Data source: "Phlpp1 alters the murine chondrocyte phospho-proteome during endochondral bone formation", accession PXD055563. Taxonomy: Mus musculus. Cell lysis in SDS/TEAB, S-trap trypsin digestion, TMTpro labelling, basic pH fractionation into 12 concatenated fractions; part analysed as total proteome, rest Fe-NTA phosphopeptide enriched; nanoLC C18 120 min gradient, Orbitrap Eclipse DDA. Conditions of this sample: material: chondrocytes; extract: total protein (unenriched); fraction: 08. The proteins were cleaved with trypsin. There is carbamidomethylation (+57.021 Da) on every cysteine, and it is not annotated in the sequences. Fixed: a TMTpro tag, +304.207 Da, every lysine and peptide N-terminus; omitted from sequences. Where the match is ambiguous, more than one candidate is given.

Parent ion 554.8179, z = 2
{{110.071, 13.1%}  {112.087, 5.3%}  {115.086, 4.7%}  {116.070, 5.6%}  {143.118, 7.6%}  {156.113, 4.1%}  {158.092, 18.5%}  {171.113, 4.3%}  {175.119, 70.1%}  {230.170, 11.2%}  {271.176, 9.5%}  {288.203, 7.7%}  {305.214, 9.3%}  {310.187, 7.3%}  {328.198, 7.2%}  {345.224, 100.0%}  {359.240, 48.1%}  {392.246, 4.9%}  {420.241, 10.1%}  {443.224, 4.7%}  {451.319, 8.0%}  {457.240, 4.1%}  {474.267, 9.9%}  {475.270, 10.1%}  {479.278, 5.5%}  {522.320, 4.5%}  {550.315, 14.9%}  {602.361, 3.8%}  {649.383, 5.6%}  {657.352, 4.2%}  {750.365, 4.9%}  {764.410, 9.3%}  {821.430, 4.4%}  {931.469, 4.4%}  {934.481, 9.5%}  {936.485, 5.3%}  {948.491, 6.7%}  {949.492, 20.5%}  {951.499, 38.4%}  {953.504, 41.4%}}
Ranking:
#1 SSAVDGLR, high
PTMs: only the fixed ones | Monoisotopic mass: 1107.6209 Da | Intensity explained: 52% | Backbone bonds with an ion: 7 of 7 | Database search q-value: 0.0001 | Source protein: Ashwin (Q922M7) | Position in protein: 90-97 | Protein's organism: Mus musculus | Observed mass: 1107.621 Da | Residues the ladder does not order: none
Peak identities: y1 175.12, y2 288.20, y3 345.22, b1 392.25, b2 479.28, b3 550.32, b4 649.38, b5 764.41, b6 821.43, y1-NH3 158.09, y2-NH3 271.18, y3-NH3 328.20, y4-NH3 443.22, a3 522.32, internal-AV-CO 143.12, internal-AV 171.11, immonium R-NH3 112.09, whole tag 305.21